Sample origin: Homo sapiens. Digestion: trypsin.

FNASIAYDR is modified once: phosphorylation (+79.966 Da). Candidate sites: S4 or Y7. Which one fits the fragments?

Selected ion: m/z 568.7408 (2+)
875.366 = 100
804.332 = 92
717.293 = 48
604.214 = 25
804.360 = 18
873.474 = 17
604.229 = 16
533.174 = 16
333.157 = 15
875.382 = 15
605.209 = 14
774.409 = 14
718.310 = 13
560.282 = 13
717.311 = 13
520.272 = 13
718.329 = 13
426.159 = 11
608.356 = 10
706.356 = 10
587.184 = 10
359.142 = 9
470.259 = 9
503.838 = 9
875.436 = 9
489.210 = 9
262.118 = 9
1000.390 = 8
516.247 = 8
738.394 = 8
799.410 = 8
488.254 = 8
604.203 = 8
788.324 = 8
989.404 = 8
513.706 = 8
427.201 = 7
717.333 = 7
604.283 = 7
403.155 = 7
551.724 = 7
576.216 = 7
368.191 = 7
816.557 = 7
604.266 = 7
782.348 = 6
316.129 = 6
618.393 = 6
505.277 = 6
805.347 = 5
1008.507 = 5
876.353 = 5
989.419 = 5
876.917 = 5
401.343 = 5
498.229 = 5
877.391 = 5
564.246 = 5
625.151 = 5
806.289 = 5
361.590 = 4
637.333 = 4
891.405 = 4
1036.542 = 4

The residue carrying it is Y7: FNASIAY[+79.9663]DR. Compatible with y3 at 533.174, y4 at 604.214 and y5 at 717.293: Y7. Not compatible: S4.

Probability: 0.99
Annotated peaks: 875.366 is y7, 804.332 is y6, 717.293 is y5, 604.214 is y4, 533.174 is y3, 333.157 is b3, 587.184 is y4-NH3, 262.118 is b2, 516.247 is b5-NH3, 989.404 is y8, 403.155 is b4-NH3, 316.129 is b3-NH3